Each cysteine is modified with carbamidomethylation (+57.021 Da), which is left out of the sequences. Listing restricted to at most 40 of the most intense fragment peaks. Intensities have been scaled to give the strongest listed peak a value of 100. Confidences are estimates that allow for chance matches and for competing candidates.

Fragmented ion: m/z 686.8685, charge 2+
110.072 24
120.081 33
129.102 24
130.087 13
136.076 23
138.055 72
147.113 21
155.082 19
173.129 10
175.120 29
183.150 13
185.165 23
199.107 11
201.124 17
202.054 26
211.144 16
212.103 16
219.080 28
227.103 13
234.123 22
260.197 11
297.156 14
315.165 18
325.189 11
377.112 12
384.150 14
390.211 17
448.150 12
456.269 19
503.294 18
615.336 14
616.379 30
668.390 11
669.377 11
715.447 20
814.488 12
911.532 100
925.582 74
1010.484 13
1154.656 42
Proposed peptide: AM(ox)GGDPLVLLTNR
Confidence: 0.99
Could also be: n/a
Molecular formula: C58H101N17O19S
Theoretical neutral mass: 1371.7180 Da
Bond coverage: 7 of 12
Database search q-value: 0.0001
Source protein: EGF-like domain-containing protein (gldi-2, Q7JP80)
Location: 482-494
Precursor neutral mass: 1371.722 Da
Residues whose order the peaks leave open: A1-M2, G3-D5, P6-L7, T11-N12
Peak assignments: 155.082: b2-CH4SO | 175.120: y1 | 212.103: b3-CH4SO | 219.080: b2 | 377.112: internal M(ox)GGD | 384.150: b5-CH4SO | 390.211: y3 | 448.150: b5 | 503.294: y4 | 616.379: y5 | 715.447: y6 | 925.582: y8 | 1154.656: y11

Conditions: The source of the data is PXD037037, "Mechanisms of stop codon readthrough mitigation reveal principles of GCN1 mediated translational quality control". Species listed for the study: Caenorhabditis elegans and Homo sapiens. Enzyme used for proteolysis: trypsin. The fragmentation method was HCD, and the measurements were made on Q Exactive HF.